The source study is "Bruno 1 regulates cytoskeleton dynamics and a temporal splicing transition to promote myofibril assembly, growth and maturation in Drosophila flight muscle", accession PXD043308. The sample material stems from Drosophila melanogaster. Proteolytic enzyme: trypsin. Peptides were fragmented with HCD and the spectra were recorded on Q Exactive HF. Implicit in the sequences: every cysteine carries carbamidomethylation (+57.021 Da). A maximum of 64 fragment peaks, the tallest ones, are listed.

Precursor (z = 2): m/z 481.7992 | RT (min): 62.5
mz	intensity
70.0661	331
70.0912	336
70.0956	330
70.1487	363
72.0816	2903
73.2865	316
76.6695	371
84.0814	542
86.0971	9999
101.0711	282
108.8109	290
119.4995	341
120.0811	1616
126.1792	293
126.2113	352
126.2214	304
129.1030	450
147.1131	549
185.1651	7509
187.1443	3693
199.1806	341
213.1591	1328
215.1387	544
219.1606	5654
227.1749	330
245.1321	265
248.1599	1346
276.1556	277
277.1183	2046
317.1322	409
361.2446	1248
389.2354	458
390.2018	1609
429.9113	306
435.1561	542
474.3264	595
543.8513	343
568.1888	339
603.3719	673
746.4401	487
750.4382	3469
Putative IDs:
1) LVFEILTK (99%)
Mods: none; Precursor mass error: -1.0 ppm; Explained intensity: 76%; Species: Drosophila melanogaster; Precursor neutral mass: 961.584 Da; Stretches of unproven order: L1-V2
Fragment matches: 147.1131 y1 | 248.1599 y2 | 361.2446 y3 | 474.3264 y4 | 603.3719 y5 | 750.4382 y6 | 213.1591 b2 | 129.1030 y1-H2O | 185.1651 a2 | 187.1443 internal LT-CO | 199.1806 internal IL-CO | 215.1387 internal LT | 227.1749 internal IL | 277.1183 internal FE | 390.2018 internal FEI | 72.0816 V immonium | 84.0814 K-NH3 immonium | 86.0971 L/I immonium | 120.0811 F immonium